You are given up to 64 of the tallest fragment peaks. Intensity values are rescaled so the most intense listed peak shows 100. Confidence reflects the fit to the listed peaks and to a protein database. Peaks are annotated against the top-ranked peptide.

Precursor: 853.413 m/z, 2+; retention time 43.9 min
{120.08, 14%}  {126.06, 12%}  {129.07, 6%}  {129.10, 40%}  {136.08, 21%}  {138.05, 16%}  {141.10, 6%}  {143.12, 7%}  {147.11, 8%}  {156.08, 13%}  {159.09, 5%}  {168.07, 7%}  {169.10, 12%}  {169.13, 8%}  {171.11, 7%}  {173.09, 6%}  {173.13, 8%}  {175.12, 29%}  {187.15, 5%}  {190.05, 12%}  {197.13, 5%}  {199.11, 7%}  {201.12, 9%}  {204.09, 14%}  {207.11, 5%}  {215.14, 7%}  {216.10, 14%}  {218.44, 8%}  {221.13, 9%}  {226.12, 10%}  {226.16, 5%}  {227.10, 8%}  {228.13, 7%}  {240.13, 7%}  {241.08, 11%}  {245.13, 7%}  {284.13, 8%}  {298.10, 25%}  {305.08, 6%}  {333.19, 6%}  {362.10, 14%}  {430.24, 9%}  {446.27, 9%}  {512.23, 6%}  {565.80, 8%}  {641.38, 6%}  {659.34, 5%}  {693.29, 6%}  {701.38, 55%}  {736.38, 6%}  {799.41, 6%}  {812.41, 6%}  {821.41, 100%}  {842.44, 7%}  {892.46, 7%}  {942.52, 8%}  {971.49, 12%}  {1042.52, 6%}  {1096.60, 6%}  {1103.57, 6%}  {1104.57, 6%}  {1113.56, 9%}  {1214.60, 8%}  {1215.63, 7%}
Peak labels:
* 175.12 = y(1)
* 333.19 = y(3)
* 446.27 = y(4)
* 430.24 = y(7)++
* 565.80 = y(10)++
* 701.38 = y(13)++
* 190.05 = b(1)
* 305.08 = b(2)
* 362.10 = b(3)
* 245.13 = y(2)-NH3
* 842.44 = y(7)-NH3
* 971.49 = y(8)-NH3
* 1042.52 = y(9)-NH3
* 1113.56 = y(10)-NH3
* 1214.60 = y(11)-NH3
* 241.08 = b(2)-CH4SO
* 298.10 = b(3)-CH4SO
* 512.23 = b(5)-CH4SO
* 821.41 = p-CH4SO++
Leading candidate: [Acetyl]-M[Oxidation]DGLTAAEQRELASR, 0.99
PTMs: acetylation on the N-terminus and oxidation on M1; Formula: C68H116N22O27S; Monoisotopic mass: 1704.8101 Da; Bonds covered: 8 of 14; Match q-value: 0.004

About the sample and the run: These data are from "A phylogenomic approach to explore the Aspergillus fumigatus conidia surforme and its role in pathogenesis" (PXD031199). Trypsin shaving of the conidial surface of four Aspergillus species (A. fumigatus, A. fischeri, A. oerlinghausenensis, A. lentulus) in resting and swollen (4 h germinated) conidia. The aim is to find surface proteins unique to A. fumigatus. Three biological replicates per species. Sample details: material: conidial surface peptides (trypsin shaving); medium: potato dextrose agar. The peptides result from digestion with trypsin. The measurements were made on Q Exactive HF.